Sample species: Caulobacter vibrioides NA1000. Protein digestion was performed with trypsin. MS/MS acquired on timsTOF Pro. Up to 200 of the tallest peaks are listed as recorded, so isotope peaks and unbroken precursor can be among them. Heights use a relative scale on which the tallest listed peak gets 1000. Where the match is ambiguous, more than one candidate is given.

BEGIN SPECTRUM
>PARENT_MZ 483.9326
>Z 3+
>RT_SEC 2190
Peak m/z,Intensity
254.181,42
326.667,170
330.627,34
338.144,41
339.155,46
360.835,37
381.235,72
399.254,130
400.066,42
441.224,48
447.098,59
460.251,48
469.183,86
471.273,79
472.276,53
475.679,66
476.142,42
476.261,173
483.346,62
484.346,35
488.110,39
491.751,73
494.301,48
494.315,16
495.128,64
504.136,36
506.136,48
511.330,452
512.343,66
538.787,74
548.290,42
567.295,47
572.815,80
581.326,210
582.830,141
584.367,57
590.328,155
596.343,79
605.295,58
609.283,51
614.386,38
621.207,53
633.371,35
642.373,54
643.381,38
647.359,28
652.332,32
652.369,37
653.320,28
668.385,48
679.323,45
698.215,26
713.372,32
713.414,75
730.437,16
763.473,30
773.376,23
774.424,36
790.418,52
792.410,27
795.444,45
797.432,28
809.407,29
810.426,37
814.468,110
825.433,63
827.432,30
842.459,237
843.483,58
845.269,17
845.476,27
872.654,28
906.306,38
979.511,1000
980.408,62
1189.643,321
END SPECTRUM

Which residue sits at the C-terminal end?
Residue: glutamate (E).

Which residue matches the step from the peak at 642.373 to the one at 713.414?
For a gap of 71.041, the match is alanine (A), with residue mass 71.037.

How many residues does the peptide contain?
12 amino acid residues.

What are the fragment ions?
338.144: internal AEH
469.183: internal MAEH
471.273: y4
472.276: y4 13C
494.315: b4-NH3
511.330: b4
538.787: b9++
590.328: y5-H2O
642.373: b5
643.381: b5 13C
647.359: y11++
713.414: b6
790.418: y7-H2O
825.433: b7-NH3
842.459: b7
979.511: b8
1189.643: b10

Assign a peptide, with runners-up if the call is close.
RLQIMAEHPLLE - confident